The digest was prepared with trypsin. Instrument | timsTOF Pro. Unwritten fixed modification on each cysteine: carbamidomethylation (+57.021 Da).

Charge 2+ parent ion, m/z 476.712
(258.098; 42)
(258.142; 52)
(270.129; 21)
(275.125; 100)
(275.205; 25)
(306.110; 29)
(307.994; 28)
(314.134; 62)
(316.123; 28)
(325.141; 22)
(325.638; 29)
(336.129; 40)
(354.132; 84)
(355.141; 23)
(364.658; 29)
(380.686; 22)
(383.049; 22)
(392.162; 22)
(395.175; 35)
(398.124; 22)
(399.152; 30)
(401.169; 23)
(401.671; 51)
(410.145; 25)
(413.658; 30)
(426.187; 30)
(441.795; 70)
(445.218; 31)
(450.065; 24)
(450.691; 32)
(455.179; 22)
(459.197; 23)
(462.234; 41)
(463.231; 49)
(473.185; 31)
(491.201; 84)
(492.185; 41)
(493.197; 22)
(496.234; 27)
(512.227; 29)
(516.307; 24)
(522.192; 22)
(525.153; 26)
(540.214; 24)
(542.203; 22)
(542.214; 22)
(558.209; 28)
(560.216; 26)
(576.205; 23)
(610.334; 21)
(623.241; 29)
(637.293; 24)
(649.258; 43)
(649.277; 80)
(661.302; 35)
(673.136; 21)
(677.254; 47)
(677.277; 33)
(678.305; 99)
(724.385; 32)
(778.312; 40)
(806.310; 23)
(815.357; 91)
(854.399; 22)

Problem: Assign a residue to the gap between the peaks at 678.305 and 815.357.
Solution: The step is 137.052; histidine (H) has residue mass 137.059 and matches it.

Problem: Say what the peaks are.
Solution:
y2-H2O 258.142
b2 275.125
y3 462.234
b4-H2O 473.185
b4 491.201
b5 677.277
y5 678.305
b6 806.310
y6 815.357

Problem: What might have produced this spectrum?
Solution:
#1 HHSEWEK (95%)

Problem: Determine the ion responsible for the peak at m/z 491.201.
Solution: m/z 491.201, ion b4, the first 4 residues (HHSE), charge 1+.

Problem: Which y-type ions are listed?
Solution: y3, y5 and y6.

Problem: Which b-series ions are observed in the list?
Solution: b2, b4, b5 and b6.